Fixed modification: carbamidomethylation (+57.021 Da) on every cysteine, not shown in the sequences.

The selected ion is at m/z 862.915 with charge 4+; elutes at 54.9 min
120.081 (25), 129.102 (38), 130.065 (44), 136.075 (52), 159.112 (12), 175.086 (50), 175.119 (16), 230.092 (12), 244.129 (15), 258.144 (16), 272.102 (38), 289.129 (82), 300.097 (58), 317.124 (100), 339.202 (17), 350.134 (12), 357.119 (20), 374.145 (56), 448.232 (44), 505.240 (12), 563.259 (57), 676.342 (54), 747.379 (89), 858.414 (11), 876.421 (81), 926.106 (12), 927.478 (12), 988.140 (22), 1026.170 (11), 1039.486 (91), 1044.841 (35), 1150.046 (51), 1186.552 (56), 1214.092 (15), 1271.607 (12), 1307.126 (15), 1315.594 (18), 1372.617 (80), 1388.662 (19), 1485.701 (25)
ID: NW(+15.99)GLSVYADKPETTKEQLGEFYEALDCLR
Posterior probability: 0.75
Not ruled out: something unlisted, probability 0.25
What each peak is:
317.124 b(2)
1039.486 y(8)
747.379 y(6)
289.129 a(2)
876.421 y(7)
1372.617 y(11)
300.097 b(2)-17
563.259 y(4)
374.145 b(3)
1186.552 y(9)
676.342 y(5)
136.075 immonium Y
1150.046 y(19)^2
448.232 y(3)
1044.841 y(27)^3
1485.701 y(12)
120.081 immonium F
988.140 y(25)^3
357.119 b(3)-17
1388.662 y(23)^2
1315.594 y(10)
175.119 y(1)
258.144 int KE
1307.126 y(22)^2
1214.092 y(20)^2
244.129 int DK
926.106 y(23)^3
1271.607 y(21)^2
350.134 int YAD
858.414 b(22)^3

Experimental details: The biological source of the sample is Homo sapiens. Conditions of this sample: material: right atrium biopsy; clinical group: mitral valve regurgitation; fraction: 12. Digestion protease: trypsin. Fragmentation was carried out by HCD, with Q Exactive as the instrument.